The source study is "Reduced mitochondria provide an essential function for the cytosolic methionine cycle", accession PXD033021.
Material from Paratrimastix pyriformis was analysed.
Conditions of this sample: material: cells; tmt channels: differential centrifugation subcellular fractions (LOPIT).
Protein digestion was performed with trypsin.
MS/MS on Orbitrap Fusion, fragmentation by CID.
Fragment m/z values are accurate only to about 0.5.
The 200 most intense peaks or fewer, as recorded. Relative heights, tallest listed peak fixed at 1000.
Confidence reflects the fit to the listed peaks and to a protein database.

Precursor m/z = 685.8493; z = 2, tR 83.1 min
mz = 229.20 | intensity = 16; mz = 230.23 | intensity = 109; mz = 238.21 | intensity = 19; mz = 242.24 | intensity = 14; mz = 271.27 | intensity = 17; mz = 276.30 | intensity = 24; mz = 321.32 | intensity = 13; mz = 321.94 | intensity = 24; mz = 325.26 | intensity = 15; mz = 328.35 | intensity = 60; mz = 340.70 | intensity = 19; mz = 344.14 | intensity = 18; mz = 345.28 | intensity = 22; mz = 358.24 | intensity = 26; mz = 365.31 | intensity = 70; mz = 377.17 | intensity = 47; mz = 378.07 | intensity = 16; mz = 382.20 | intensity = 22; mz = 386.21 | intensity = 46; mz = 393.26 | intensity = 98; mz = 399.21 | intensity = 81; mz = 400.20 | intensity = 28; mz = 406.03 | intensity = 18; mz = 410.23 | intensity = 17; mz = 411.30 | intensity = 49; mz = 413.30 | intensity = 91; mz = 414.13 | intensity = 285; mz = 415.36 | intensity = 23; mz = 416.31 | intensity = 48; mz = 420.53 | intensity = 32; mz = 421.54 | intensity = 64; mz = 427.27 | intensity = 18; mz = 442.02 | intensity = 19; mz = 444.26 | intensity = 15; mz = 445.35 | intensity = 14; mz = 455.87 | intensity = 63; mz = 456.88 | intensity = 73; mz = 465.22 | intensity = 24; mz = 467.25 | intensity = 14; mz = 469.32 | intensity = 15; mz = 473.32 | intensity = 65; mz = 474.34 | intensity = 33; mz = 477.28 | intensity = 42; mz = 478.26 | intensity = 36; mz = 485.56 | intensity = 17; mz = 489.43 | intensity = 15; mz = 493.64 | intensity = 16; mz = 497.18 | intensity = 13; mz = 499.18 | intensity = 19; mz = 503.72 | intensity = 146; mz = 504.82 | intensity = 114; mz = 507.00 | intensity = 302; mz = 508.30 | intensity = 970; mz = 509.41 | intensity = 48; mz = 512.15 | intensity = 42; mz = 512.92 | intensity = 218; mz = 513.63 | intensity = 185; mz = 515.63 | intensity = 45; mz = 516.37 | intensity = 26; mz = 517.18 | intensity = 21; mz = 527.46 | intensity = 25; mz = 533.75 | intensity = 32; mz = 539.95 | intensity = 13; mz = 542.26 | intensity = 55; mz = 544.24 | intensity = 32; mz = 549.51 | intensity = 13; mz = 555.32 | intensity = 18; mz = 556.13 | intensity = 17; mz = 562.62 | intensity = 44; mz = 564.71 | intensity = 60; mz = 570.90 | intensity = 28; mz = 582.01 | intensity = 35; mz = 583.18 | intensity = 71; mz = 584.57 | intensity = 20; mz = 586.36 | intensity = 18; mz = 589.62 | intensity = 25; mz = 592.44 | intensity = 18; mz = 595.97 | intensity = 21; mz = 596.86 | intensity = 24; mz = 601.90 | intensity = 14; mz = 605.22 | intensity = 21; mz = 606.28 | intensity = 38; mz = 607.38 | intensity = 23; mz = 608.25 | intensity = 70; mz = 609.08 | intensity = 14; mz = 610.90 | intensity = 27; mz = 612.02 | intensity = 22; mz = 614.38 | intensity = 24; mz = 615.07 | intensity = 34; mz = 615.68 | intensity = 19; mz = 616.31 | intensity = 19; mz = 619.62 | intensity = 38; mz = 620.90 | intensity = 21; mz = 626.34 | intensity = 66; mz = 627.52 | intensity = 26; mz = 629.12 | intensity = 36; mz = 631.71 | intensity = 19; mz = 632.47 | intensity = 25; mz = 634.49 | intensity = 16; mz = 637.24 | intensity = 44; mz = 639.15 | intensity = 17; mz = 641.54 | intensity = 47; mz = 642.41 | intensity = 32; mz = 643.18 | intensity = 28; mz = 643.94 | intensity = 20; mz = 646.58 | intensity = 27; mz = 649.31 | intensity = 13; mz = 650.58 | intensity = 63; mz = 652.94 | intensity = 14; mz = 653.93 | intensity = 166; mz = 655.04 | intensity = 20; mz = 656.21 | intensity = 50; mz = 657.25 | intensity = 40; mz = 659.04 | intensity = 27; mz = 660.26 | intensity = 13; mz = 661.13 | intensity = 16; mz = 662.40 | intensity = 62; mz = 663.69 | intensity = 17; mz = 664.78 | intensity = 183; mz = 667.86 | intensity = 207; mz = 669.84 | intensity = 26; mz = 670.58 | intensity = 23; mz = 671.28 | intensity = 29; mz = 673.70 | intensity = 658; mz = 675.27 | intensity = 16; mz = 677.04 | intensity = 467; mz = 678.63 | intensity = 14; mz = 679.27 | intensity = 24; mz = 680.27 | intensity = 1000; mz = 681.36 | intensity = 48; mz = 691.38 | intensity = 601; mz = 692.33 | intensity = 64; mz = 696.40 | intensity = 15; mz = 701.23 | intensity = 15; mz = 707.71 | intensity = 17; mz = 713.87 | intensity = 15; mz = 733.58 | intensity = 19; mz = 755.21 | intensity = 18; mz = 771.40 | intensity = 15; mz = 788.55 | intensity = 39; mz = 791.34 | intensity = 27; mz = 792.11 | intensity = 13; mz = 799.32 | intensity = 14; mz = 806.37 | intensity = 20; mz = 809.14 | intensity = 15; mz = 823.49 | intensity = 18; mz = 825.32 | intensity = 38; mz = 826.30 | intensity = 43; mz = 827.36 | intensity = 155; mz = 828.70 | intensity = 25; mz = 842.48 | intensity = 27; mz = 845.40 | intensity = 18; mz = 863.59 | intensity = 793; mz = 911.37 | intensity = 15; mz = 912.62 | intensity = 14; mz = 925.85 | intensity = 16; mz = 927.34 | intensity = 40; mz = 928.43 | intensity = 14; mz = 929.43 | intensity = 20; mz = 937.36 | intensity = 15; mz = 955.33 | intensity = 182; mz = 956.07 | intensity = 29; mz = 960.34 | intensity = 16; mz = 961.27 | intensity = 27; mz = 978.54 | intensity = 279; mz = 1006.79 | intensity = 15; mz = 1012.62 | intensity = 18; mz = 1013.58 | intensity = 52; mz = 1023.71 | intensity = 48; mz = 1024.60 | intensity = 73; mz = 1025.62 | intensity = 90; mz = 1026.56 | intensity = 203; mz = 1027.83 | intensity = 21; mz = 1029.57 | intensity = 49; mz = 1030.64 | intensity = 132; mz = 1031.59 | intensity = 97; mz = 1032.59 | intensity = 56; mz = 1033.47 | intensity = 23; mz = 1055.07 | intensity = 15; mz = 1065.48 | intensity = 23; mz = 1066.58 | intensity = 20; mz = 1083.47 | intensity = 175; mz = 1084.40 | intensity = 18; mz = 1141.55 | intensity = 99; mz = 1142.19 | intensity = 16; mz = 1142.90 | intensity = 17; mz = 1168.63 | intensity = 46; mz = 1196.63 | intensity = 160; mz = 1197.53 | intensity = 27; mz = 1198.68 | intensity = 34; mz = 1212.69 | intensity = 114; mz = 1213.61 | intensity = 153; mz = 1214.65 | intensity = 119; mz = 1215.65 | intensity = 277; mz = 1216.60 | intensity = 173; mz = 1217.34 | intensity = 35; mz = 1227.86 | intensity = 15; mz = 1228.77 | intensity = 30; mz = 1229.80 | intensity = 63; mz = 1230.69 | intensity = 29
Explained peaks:
ion	m/z
y3 +GLR	345.28
y4 +A	416.31
y5 +Q	544.24
y6 +F	691.38
y8 +GD	863.59
y9 +D	978.54
b1 +[+229.1629]-Y	393.26
b2 +D	508.30
b4 +GD	680.27
b5 +F	827.36
b6 +Q	955.33
b7 +A	1026.56
b8 +G	1083.47
b9 +L	1196.63
y4-NH3	399.21
b4-H2O	662.40
b8-H2O	1065.48
a1	365.31
precursor-H2O²⁺	677.04
y4-NH3+i	400.20
b2+i	509.41
b4+i	681.36
y6+i	692.33
b8-H2O+i	1066.58
b8+i	1084.40
b9+i	1197.53
Sequence: [+229.1629]-YDGDFQAGLR (99%)
Mods: a TMT 6/10/11-plex tag on the N-terminus
Theoretical neutral mass: 1369.6829 Da
Share of listed intensity explained: 41%
Protein match: Rho-GAP domain-containing protein (PAPYR_4921, A0ABQ8ULJ9)